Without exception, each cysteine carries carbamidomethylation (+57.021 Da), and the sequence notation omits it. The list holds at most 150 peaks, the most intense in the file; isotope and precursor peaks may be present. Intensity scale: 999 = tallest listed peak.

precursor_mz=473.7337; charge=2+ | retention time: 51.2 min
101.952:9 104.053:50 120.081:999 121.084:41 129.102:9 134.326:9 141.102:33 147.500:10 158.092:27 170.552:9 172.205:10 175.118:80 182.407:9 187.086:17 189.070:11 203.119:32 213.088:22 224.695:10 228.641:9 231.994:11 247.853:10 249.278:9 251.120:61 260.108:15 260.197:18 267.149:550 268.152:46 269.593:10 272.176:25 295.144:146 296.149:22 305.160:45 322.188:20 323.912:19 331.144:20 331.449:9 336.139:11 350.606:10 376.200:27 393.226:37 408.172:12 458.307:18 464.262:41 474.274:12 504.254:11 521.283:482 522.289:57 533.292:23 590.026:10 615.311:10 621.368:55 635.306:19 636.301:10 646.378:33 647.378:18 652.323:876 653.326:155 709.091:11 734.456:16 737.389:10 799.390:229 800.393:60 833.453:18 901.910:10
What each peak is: 175.118 y1 +R, 322.188 y2 +F, 393.226 y3 +A, 464.262 y4 +A, 521.283 y5 +G, 652.323 y6 +M, 799.390 y7 +F, 295.144 b2 +FF, 158.092 y1-NH3, 305.160 y2-NH3, 376.200 y3-NH3, 504.254 y5-NH3, 408.172 b3-H2O, 267.149 a2, 189.070 internal MG, 260.108 internal MGA, 331.144 internal MGAA, 336.139 internal FMG, 104.053 imm. M, 120.081 imm. F, 121.084 imm. F M+1, 268.152 a2 M+1, 296.149 b2 M+1, 522.289 y5 M+1, 653.326 y6 M+1, 800.393 y7 M+1
Possible peptides:
1. FFMGAAFR (prob. 0.99)
Formula: C46H63N11O9S | Monoisotopic mass: 945.4531 Da | Protein: Alpha-1-acid glycoprotein 1 (Orm1, Q60590) | Precursor neutral mass: 945.453 Da | Stretches of unproven order: none

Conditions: Source species: Mus musculus. Recorded for this sample: material: visceral (epididymal) adipose tissue explant secretome; treatment: exercise training; health: obese; medium: EX-CELL 325 PF CHO serum-free medium. Protease used: trypsin.